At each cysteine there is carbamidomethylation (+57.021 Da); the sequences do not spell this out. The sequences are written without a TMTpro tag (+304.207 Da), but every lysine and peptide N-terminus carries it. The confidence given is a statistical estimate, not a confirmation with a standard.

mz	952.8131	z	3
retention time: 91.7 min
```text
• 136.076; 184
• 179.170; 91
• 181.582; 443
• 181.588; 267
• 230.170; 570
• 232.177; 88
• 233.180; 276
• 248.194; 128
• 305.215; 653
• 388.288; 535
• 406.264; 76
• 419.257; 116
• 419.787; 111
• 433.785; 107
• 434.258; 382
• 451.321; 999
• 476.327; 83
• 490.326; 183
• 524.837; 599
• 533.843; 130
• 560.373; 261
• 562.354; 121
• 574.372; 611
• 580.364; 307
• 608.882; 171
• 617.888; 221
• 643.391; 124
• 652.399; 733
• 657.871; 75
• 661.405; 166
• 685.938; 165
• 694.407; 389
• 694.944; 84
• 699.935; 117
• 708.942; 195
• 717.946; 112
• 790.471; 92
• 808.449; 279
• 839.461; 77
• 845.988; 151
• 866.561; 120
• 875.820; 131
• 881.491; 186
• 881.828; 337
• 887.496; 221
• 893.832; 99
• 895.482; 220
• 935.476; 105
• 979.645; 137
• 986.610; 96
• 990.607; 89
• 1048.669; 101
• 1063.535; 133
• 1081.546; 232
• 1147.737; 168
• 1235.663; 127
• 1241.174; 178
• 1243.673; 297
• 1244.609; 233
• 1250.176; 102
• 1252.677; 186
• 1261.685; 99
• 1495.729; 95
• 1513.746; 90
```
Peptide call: EKLS(ph)VSS(ph)IYEGSNNEK - toss-up / EKLS(ph)VS(ph)SIYEGSNNEK - long shot / EKLS(ph)VSSIY(ph)EGSNNEK - long shot
Protein: Polyadenylate-binding protein-interacting protein 1, putative (PF3D7_1107300, Q8IIS9) | Location: 1424-1439 | Neutral mass: 2855.417 Da
Peaks accounted for (top candidate): 451.321 (y1) | 580.364 (y2) | 694.407 (y3) | 808.449 (y4) | 895.482 (y5) | 1081.546 (y7) | 1244.609 (y8) | 434.258 (b1) | 866.561 (b2) | 433.785 (b2^2) | 979.645 (b3) | 490.326 (b3^2) | 562.354 (y2-H2O) | 935.476 (y6-NH3) | 1063.535 (y7-H2O) | 1513.746 (y11-H3PO4) | 1048.669 (b4-H3PO4) | 524.837 (b4-H3PO4^2) | 1147.737 (b5-H3PO4) | 574.372 (b5-H3PO4^2) | 617.888 (b6-H3PO4^2) | 657.871 (b6-H2O^2) | 839.461 (b9-H3PO4^2) | 406.264 (a1) | 136.076 (Imm-Y) | 305.215 (cleaved tag)

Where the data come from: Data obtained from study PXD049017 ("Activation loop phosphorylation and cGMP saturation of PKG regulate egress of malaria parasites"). Sample source (organism): Plasmodium falciparum 3D7. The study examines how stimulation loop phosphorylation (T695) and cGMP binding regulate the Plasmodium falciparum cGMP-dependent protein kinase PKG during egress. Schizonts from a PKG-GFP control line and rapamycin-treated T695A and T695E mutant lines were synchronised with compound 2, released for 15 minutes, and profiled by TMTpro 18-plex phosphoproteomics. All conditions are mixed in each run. Sample details: strain: 3D7; material: schizonts; treatment: compound 2 for 2 h then washout for 15 min; extract: phosphopeptides (SMOAC TiO2 and Fe-NTA), high pH reversed-phase fraction; tmt mix: PKG-GFP control, pkg T695A and pkg T695E lines (rapamycin treated), 3 biological x 2 technical replicates; fraction: 4. The digestion used trypsin. Acquisition details: instrument Orbitrap Eclipse, fragmentation HCD.